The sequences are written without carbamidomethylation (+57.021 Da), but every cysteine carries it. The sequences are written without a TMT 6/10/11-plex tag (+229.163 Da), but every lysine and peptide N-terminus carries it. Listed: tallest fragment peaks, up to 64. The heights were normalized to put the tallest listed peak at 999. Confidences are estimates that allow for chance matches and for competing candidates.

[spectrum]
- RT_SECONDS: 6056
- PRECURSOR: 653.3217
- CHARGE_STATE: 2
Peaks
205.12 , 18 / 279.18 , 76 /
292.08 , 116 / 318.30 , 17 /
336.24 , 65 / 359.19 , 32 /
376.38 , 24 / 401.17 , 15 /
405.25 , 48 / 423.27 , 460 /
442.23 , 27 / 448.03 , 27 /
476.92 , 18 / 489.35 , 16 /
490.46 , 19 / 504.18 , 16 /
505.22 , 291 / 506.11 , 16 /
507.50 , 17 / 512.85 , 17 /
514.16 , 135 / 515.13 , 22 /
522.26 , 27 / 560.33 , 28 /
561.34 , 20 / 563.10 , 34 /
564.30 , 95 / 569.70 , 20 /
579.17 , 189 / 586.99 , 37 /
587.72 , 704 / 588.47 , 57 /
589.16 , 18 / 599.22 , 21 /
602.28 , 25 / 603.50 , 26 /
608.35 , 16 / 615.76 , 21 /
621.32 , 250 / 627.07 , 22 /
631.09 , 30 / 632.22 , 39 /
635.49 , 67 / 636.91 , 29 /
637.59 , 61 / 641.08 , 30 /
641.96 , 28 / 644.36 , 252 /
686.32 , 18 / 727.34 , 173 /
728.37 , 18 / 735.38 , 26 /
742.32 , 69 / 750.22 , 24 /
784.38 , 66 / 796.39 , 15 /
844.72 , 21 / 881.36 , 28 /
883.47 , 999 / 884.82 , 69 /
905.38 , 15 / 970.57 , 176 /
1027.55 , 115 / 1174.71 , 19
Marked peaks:
- 279.18: y2
- 336.24: y3
- 423.27: y4
- 522.26: y5
- 579.17: y6
- 742.32: y7
- 564.30: b3
- 727.34: b4
- 784.38: b5
- 883.47: b6
- 970.57: b7
- 1027.55: b8
- 405.25: y4-H2O
- 644.36: p-H2O 2+
- 728.37: b4 iso1
Rank 1: GNYYGVSGM[+15.9949]L (0.99)
Formula: C55[13C]4H89N12[15N]O18S
Monoisotopic mass: 1304.6274 Da
Error: +1.1 ppm
Matched intensity: 52%
Bonds covered: 6 of 9
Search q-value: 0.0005
Source protein: NAD(P) transhydrogenase, mitochondrial (PAPYR_8461, B0F474)
Residues: 48-57
Taxon: Paratrimastix pyriformis
Observed mass: 1304.629 Da
Cleavage: one end was not made by the enzyme

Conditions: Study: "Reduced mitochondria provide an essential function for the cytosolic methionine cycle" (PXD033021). Organism: Paratrimastix pyriformis. Conditions of this sample: material: cells; tmt channels: differential centrifugation subcellular fractions (LOPIT). Digestion protease: trypsin. Spectra were recorded on Orbitrap Fusion using CID fragmentation. The fragment scans are low resolution (about ±0.5 m/z).